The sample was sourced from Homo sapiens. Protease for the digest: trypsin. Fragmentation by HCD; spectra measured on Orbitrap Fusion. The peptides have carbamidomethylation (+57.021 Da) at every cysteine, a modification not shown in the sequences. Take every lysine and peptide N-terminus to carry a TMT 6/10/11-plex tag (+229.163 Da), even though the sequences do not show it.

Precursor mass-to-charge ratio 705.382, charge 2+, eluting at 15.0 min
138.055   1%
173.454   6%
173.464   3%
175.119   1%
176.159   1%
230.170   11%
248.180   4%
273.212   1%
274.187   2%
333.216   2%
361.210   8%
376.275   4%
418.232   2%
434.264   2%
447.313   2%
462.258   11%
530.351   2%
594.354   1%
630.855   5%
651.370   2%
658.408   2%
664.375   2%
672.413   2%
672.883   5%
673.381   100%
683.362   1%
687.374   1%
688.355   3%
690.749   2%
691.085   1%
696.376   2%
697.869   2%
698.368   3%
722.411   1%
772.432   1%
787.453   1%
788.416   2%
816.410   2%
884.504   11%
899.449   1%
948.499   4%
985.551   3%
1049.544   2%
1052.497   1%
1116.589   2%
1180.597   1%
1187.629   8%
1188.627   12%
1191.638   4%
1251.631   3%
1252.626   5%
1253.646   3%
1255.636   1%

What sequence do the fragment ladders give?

With m/z 705.382 and charge 2+, the precursor has a neutral mass of 1408.749 Da.

y ladder, read from the C-terminal end, beginning with water plus a proton (19.018):
y1 376.275: +357.257 = K(+229.16)
y2 447.313: +71.038 = A
y3 594.354: +147.041 = M(+15.99)
y4 722.411: +128.057 = Q
y6 948.499: +226.088 = a gap that may be E + P (this step gives no order)
y7 1049.544: +101.045 = T
What is left from the last y ion to MH+: 360.21 = M with the terminal +229.16

For the b series, read from the N-terminus and start from a proton (1.007):
b1 361.210: +360.203 = M with the terminal +229.16
b2 462.258: +101.048 = T
b4 688.355: +226.097 = a gap that may be E + P (this step gives no order)
b5 816.410: +128.055 = Q
From the last b ion to the whole peptide (MH+, less water): 575.34 = a gap of unknown composition

So far the sequence reads MT[226.097 Da]QM[Oxidation]AK, with masses in place of the unread parts.

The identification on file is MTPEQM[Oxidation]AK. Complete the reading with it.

Gap 226.097 -> PE (226.095)
Peptide mass: 1408.746 Da (calculated).

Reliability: 99%
Labelled peaks: p-CH4SO^2 at 673.381, y6-CH4SO at 884.504, whole tag at 230.170, b2 at 462.258, b1 at 361.210, y1 at 376.275, y6 at 948.499, y7-CH4SO at 985.551, b4 at 688.355, y7 at 1049.544, y4-CH4SO at 658.408, a2 at 434.264, a1 at 333.216, y2 at 447.313, y3-CH4SO at 530.351, b5 at 816.410, p-H2O^2 at 696.376, a5 at 788.416, y5-CH4SO at 787.453, y4 at 722.411, b6-CH4SO at 899.449, y3 at 594.354